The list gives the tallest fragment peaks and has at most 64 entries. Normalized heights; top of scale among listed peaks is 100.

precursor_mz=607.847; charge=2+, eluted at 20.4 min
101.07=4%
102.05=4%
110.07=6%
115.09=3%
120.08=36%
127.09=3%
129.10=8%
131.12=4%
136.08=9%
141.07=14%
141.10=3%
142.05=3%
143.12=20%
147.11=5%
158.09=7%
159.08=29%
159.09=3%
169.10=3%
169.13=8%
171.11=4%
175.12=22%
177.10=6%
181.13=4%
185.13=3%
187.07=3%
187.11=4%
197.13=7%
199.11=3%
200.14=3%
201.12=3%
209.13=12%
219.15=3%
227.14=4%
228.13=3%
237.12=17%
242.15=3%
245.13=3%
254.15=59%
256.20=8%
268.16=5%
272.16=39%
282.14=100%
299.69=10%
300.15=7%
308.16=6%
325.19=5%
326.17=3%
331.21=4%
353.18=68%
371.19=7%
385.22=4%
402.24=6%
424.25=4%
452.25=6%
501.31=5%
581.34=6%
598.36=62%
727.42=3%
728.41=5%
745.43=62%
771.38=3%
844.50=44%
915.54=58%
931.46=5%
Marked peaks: y1 175.12 | y3 331.21 | y4 402.24 | y5 501.31 | y6 598.36 | y6^2 299.69 | y7 745.43 | y8 844.50 | y9 915.54 | b2 300.15 | b3 371.19 | y1-17 158.09 | y4-17 385.22 | y6-17 581.34 | y7-17 728.41 | b2-18 282.14 | b3-18 353.18 | b4-18 452.25 | a1 159.08 | a2 272.16 | int(AV-28) 143.12 | int(PV-28) 169.13 | int(AV) 171.11 | int(LA) 185.13 | int(PV) 197.13 | int(VAG) 228.13 | int(FP) 245.13 | int(PVA) 268.16 | int(PVAG) 325.19 | int(PVAGV) 424.25 | F immonium 120.08
Candidates, best first:
  E[Carbamidomethyl]LAVFPVAGVR - tentative
  [Carbamidomethyl]-ELAVFPVAGVR - speculative
The fragments leave the site open.

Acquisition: The sample was digested using trypsin. Setup: Q Exactive HF, HCD.